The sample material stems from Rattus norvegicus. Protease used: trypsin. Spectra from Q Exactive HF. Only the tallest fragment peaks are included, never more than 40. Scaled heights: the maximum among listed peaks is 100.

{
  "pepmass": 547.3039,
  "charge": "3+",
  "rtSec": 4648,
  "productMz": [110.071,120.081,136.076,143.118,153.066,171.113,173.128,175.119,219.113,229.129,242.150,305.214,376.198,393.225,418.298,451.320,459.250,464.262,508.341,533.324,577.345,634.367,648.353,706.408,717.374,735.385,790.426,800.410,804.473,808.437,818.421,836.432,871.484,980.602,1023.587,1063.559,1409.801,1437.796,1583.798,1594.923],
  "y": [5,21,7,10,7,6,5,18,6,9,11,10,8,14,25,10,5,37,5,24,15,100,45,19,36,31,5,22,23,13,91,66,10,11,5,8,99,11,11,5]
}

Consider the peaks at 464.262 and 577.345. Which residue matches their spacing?
The gap comes to 113.083. The residue that fits is leucine or isoleucine (L/I), residue mass 113.084.

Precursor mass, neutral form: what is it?
The m/z less the proton mass (1.00728), all multiplied by 3, is 1638.890 Da.

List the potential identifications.
[+304.2071]-LDDSTVAGIAFAR (0.99)

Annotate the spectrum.
  175.119 y1
  393.225 y3
  464.262 y4
  577.345 y5
  634.367 y6
  804.473 y8
  418.298 b1
  533.324 b2
  648.353 b3
  735.385 b4
  836.432 b5
  1063.559 b8
  229.129 y2-NH3
  376.198 y3-NH3
  717.374 b4-H2O
  818.421 b5-H2O
  808.437 a5
  143.118 VA-CO internal
  171.113 VA internal
  219.113 AF internal
  242.150 AGI internal
  120.081 imm F
  305.214 whole tag

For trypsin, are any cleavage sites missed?
No.

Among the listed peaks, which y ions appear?
y1, y3, y4, y5, y6 and y8.

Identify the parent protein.
ARFGEF family member 3 (Arfgef3, A0A8I5ZMK5), residues 846 to 858 (other genes whose proteins hold it: 1).

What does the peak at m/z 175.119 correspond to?
Peak at m/z 175.119, assigned y1: the last residue (R), charge 1+.